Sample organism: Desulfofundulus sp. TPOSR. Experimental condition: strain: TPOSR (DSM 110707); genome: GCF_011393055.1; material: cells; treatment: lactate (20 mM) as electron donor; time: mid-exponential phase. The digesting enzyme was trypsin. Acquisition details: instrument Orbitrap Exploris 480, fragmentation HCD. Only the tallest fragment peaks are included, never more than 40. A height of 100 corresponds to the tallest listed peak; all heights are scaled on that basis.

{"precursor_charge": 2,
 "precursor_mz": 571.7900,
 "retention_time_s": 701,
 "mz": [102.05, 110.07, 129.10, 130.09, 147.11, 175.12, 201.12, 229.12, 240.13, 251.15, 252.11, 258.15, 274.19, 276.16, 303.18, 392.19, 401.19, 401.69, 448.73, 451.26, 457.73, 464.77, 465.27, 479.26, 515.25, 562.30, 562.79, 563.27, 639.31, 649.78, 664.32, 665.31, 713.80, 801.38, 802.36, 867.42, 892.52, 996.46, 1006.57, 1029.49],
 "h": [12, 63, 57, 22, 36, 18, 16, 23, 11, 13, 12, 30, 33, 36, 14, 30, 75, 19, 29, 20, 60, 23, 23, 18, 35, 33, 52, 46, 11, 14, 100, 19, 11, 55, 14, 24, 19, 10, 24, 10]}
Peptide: unassigned
Observed mass: 1141.565 Da